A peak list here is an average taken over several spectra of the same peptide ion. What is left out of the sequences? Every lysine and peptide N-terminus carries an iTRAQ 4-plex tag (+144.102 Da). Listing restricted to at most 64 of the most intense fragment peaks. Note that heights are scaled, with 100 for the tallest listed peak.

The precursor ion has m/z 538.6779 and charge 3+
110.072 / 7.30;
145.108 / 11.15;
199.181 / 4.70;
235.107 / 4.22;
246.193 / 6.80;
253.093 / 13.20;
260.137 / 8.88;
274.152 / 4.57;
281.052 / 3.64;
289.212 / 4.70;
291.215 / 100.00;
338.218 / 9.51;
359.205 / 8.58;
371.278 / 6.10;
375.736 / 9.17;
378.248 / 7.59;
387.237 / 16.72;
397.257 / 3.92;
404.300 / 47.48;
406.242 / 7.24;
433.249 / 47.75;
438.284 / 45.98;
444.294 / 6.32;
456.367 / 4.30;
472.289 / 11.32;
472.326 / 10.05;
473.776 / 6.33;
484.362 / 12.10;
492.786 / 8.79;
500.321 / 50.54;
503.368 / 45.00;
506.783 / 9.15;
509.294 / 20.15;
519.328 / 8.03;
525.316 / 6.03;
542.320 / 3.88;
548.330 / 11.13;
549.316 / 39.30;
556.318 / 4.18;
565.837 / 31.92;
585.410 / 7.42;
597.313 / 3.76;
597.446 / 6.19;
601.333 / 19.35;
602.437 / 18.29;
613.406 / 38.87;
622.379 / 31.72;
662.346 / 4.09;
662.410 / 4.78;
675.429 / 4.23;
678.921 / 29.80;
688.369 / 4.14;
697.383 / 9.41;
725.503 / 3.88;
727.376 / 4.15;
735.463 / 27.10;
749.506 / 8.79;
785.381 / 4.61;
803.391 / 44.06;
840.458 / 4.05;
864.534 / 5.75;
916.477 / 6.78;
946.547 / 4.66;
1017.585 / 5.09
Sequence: LLLLAGVDRLDK (very strong)
Elemental formula: C68[13C]6H132N18[15N]2O19; Calculated mass: 1613.0120 Da; Explained intensity: 32%; Order not shown by the fragments: V7-D8
Marked peaks: 291.22 -> y1, 565.84 -> y9^2+, 622.38 -> y10^2+, 678.92 -> y11^2+, 509.29 -> y8^2+, 484.36 -> b3, 145.11 -> intact tag, 338.22 -> y4^2+, 519.33 -> y3, 406.24 -> y2, 473.78 -> y7^2+, 597.45 -> b4, 371.28 -> b2, 1017.59 -> y8, 662.41 -> b11^2+, 946.55 -> y7, 456.37 -> a3, 675.43 -> y4, 725.50 -> b6

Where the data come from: The analysed material came from Plasmodium falciparum. Fragmentation = HCD.